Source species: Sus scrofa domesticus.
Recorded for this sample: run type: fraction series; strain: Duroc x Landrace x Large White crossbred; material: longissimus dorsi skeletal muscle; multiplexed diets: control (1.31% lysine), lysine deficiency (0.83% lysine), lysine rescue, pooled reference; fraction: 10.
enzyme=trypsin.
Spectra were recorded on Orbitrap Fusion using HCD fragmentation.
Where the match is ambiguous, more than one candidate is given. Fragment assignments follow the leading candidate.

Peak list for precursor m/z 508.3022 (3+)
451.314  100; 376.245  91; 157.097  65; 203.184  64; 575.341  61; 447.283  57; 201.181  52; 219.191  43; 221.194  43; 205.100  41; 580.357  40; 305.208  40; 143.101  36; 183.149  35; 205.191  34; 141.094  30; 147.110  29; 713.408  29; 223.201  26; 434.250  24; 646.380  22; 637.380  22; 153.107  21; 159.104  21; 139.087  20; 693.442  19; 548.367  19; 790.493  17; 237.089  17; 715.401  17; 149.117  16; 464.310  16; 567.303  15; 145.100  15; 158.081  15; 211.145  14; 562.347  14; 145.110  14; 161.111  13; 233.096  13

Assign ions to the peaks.
305.208 whole tag, 376.245 b1, 447.283 b2, 451.314 y1, 562.347 y2-18, 575.341 b3, 580.357 y2, 646.380 b4, 693.442 y3, 715.401 b5-18, 790.493 y4

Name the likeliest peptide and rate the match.
(+304.21)-AAQASPLEK(+304.21)
Estimated confidence: confident, 99%

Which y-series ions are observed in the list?
y1, y2, y3 and y4.

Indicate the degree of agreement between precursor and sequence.
With a calculated m/z of 508.3065, the error comes to -8.4 ppm.